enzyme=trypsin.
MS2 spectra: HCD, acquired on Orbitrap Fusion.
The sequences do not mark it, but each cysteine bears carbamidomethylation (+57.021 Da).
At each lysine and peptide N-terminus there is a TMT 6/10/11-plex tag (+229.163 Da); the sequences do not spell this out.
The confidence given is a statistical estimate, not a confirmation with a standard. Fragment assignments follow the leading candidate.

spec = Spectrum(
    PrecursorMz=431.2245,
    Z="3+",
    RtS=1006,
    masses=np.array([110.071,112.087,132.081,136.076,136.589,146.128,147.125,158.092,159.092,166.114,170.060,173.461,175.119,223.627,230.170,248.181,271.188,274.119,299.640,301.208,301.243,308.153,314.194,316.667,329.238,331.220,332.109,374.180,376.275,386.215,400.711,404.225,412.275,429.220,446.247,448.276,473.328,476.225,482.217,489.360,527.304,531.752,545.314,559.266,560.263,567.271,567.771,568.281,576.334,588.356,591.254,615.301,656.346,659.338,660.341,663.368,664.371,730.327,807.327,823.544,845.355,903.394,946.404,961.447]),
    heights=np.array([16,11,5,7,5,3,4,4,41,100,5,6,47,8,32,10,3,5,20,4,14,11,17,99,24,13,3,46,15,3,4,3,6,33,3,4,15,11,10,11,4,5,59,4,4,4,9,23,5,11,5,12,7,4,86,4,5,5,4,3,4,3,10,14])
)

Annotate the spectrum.
112.09 -> Imm-R-NH3, 158.09 -> y1-NH3, 159.09 -> Imm-W, 166.11 -> y2^2, 175.12 -> y1, 223.63 -> y3^2, 230.17 -> cleaved tag, 301.24 -> a1, 308.15 -> y4-NH3^2, 314.19 -> y2-NH3, 316.67 -> y4^2, 329.24 -> b1, 331.22 -> y2, 332.11 -> internal-TDD, 374.18 -> y5^2, 412.28 -> b2-H2O, 429.22 -> y3-NH3, 446.25 -> y3, 482.22 -> y7^2, 527.30 -> b3-H2O, 545.31 -> b3, 615.30 -> y4-NH3, 660.34 -> b4, 730.33 -> y5-NH3, 845.36 -> y6-NH3, 946.40 -> y7-NH3, 961.45 -> b6

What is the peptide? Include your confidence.
VTDDWDRR, probability 99%

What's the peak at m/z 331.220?
The signal at m/z 331.220 corresponds to y2, namely the last 2 residues (RR), charge 1+.

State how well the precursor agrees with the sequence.
The m/z calculates to 431.2246, so the error is -0.2 ppm.

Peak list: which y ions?
y1, y2, y3, y4, y5 and y7.